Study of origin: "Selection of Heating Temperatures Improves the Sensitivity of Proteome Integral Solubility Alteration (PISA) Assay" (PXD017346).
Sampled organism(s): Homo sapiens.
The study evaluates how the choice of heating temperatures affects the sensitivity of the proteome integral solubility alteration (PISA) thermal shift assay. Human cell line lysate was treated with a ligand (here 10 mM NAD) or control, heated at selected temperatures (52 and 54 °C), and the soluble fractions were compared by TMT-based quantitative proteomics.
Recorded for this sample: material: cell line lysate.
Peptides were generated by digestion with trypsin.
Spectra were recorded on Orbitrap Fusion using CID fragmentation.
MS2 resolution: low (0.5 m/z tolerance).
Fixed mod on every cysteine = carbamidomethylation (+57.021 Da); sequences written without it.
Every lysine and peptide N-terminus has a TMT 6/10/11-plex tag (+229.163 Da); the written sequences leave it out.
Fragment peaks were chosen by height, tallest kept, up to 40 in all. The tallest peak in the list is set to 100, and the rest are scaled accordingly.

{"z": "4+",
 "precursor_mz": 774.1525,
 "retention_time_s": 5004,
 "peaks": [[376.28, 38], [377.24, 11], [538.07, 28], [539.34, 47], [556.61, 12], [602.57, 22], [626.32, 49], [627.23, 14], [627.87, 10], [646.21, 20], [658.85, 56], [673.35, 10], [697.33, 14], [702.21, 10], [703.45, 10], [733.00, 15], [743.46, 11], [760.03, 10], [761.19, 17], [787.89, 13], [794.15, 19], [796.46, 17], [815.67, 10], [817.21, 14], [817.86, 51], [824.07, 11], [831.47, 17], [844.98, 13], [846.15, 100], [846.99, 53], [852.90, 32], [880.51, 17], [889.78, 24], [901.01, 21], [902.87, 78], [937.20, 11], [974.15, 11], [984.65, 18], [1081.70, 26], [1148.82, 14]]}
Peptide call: LTDNIQCEIFQVLYEEATASYK, 0.90
Modified residues: only the fixed ones
Chemical formula: C133[13C]8H219N29[15N]2O44S
Calculated mass: 3092.5782 Da
Precursor error: +0.9 ppm
Intensity explained: 52%
Backbone bonds with an ion: 10 of 21
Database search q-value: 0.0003
Observed mass: 3092.581 Da
Order taken from the database: L1-N4, I5-I9, F10-Q11, Y14-A17
Fragment ions: 376.28 = y1, 377.24 = y1 13C, 539.34 = y2, 626.32 = y3, 627.23 = y3 13C, 658.85 = b9++, 673.35 = b4, 697.33 = y4, 796.46 = b11++, 846.15 = b12++, 889.78 = y13++, 902.87 = b13++, 937.20 = y14-H2O++, 1081.70 = y16-H2O++, 1148.82 = b17++